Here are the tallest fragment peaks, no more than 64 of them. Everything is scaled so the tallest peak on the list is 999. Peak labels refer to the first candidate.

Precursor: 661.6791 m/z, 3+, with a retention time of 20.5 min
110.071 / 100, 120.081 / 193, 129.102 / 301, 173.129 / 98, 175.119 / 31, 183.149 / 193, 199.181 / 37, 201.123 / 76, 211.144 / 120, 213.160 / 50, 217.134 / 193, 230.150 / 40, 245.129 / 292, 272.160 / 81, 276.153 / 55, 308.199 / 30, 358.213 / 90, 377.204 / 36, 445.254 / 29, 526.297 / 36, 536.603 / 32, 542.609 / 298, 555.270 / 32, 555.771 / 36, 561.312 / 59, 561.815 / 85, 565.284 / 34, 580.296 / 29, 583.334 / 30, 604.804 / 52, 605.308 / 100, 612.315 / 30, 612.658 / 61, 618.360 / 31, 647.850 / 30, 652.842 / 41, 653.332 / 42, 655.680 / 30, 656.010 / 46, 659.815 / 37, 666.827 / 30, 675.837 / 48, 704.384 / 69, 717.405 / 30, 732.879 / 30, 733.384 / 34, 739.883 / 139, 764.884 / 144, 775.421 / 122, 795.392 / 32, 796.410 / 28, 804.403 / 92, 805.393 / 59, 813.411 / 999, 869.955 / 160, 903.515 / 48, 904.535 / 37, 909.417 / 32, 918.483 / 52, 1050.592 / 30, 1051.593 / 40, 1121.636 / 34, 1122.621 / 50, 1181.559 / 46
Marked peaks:
276.153: y2 +KE
377.204: y3 +T
565.284: y5 +ST
909.417: y8 +TNE
1181.559: y11 +SGK
659.815: y12^2 +H
764.884: y14^2 +PL
813.411: y15^2 +P
542.609: y15^3
869.955: y16^2 +L
612.658: y17^3 +P
245.129: b2 +FP
358.213: b3 +L
445.254: b8^2
918.483: b17^2
804.403: y15-H2O^2
217.134: a2
655.680: precursor-H2O^3
183.149: internal PL-CO
211.144: internal PL
230.150: internal KT
308.199: internal PLP
110.071: immonium H
120.081: immonium F
656.010: precursor-H2O^3 isotope
Rank 1: FPLPPLHSGKTNESTTKE (prob. 0.99)
Mods: none | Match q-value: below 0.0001 | Neutral mass: 1982.015 Da | Order not shown by the fragments: P5-L6, G9-K10, T11-E13, S14-T15

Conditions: The sample was prepared from Akkermansia muciniphila ATCC BAA-835. Digestion was done with trypsin. Fragmentation: HCD; instrument: Orbitrap Exploris 480.